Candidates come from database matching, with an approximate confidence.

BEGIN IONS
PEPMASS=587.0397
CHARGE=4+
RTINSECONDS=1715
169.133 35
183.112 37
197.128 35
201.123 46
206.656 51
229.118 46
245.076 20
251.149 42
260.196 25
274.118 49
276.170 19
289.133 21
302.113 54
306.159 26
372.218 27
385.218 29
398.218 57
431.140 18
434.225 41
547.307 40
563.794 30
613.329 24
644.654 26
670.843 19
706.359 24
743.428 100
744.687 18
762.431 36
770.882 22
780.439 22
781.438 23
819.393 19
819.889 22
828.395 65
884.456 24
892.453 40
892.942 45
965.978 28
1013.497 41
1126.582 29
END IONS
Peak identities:
ion	m/z
y2+ +IK	260.196
y6++	385.218
y7+ +D	884.456
y8+ +E	1013.497
y9+ +L	1126.582
y9++	563.794
y10++ +V	613.329
y11++ +D	670.843
y12++ +A	706.359
y13++ +E	770.882
y14++ +D	828.395
y16++ +FK	965.978
y18+++ +DW	744.687
b2+ +ID	229.118
y14-H2O++	819.393
y14-NH3++	819.889
a2+	201.123
int DE	245.076
int DW-CO	274.118
int FK	276.170
int DW	302.113
int DEAD	431.140
Rank 1: IDWFKDEADVLEDDRTHIK
Reliability: 0.99
Modifications: none
Elemental formula: C104H157N27O35
Precursor error: -1.6 ppm
Bond coverage: 13 of 18
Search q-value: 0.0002
Protein: Titin (Ttn, A2ASS6)
Position in protein: 18639-18657
Protein's organism: Mus musculus
Another precursor seems to contribute: IHFPLATYAPVISAEK, charge 3, m/z 586.33; its peaks: b2+ 251.149, b3+ 398.218, y4+ 434.225, y5+ 547.307, y7+ 743.428, b7+ 780.439

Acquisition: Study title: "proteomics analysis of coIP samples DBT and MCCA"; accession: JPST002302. Taxonomy: Mus musculus. Sample conditions: genotype: wild type; treatment: anti-MCCA antibody pull-down. Enzyme: trypsin. Spectra were recorded on Q Exactive using HCD fragmentation.